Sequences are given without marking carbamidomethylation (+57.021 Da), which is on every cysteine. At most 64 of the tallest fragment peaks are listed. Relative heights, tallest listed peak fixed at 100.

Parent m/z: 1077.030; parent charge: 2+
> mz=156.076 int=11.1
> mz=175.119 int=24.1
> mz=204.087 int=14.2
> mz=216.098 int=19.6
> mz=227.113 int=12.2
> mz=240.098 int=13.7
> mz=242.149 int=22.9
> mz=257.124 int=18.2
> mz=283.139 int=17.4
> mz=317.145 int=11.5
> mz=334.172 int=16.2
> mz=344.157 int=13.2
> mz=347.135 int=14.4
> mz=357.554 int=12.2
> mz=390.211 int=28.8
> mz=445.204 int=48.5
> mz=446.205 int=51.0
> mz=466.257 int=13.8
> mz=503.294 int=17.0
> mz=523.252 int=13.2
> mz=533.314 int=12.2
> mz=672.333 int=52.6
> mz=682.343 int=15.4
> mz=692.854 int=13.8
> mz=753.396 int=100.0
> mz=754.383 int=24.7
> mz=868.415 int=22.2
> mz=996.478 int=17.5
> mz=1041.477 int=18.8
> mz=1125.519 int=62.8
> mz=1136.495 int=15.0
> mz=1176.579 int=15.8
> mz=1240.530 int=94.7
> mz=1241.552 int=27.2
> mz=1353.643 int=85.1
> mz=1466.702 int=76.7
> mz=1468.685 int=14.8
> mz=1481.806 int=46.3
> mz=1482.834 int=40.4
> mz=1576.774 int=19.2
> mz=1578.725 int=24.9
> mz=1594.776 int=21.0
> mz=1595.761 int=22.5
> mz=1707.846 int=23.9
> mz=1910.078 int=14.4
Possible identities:
- TSQQLQLIDEQDSYIQSR picked at isotope +1 90%
Mods: none | Formula: C90H146N26O35 | Explained intensity: 58% | Protein match: Syntaxin-5 (STX5, Q13190) | Protein positions: 252-269 | Observed mass: 2152.045 Da (M+1 peak) | Order not fixed by the main ion series: T1-Q3, S13-Y14, Q16-S17
Identified fragments: 175.119 y1, 390.211 y3, 503.294 y4, 753.396 y6, 868.415 y7, 996.478 y8, 1125.519 y9, 1240.530 y10, 1353.643 y11, 1466.702 y12, 1594.776 y13, 1707.846 y14, 317.145 b3, 445.204 b4, 1576.774 y13-H2O, 1468.685 b13-H2O, 216.098 int SQ, 242.149 int QL, 257.124 int QQ, 344.157 int SQQ

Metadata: The sample under study is from Homo sapiens. The sample: material: lung tissue; clinical group: lung squamous cell carcinoma tumor; method: label-free LC-MS/MS, Q Exactive, basic reversed-phase fractionation; fraction: bRPLC fraction 10. Proteins were cut into peptides with trypsin. Precursor fragmentation: HCD.